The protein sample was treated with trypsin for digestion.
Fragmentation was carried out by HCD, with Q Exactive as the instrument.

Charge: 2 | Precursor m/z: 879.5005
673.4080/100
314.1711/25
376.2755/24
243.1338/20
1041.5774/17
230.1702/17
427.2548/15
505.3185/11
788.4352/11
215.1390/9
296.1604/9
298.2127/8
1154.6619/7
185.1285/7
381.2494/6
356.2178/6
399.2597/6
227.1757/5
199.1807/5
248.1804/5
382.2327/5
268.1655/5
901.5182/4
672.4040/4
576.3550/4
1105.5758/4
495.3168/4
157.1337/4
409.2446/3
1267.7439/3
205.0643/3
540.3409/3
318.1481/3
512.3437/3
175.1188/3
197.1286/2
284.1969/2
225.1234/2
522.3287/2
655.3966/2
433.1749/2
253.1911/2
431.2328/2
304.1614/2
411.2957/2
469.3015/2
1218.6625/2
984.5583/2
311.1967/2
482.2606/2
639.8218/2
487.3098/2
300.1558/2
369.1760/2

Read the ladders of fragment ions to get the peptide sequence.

Neutral precursor mass: 1756.986 Da, from m/z 879.5005 at charge 2+.

In the y series, reading runs from the C-terminus and begins at water plus a proton (19.018):
y1 376.2755: +357.2577 = K(+229.16)
y2 505.3185: +129.0430 = E
y3 576.3550: +71.0365 = A
y4 673.4080: +97.0530 = P
y5 788.4352: +115.0272 = D
y6 901.5182: +113.0830 = L/I
y8 1105.5758: +204.0576 = a gap, perhaps G + M(+15.99)
y9 1218.6625: +113.0867 = L/I
Going from the last y ion to the whole peptide (MH+): 539.33 = residues not identified by this step

b ladder, starting at 1.007 for a proton, read from the N-terminus:
b2 243.1338: +242.1265 = a gap, perhaps E + L/I
b3 314.1711: +71.0373 = A
b4 427.2548: +113.0837 = L/I
b5 540.3409: +113.0861 = L/I

Putting the steps together: (242.1265 Da)ALLL(204.0576 Da)LDPAEK(tmt). This is not a full sequence. Each L may be isoleucine.

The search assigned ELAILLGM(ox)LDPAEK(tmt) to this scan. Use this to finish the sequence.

EL accounts for the 242.1265 gap (calc. 242.127).
GM(ox) accounts for the 204.0576 gap (calc. 204.057).
Calculated mass 1756.985 Da; observed 1756.986 Da.

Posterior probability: 99%
Ion assignments:
- 157.1337: int(LA-CO)
- 185.1285: int(LA)
- 199.1807: int(IL-CO)
- 205.0643: int(GM(ox))
- 215.1390: a2+
- 225.1234: b2-H2O+
- 227.1757: int(IL)
- 230.1702: tag ion
- 243.1338: b2+
- 284.1969: int(LLG)
- 296.1604: b3-H2O+
- 298.2127: int(LAI)
- 314.1711: b3+
- 318.1481: int(LGM(ox))
- 376.2755: y1+
- 399.2597: a4+
- 409.2446: b4-H2O+
- 411.2957: int(LAIL)
- 427.2548: b4+
- 431.2328: int(LLGM(ox))
- 433.1749: int(GM(ox)LD)
- 487.3098: y2-H2O+
- 505.3185: y2+
- 512.3437: a5+
- 522.3287: b5-H2O+
- 540.3409: b5+
- 576.3550: y3+
- 655.3966: y4-H2O+
- 673.4080: y4+
- 788.4352: y5+
- 901.5182: y6+
- 984.5583: y7-CH4SO+
- 1041.5774: y8-CH4SO+
- 1105.5758: y8+
- 1154.6619: y9-CH4SO+
- 1218.6625: y9+
- 1267.7439: y10-CH4SO+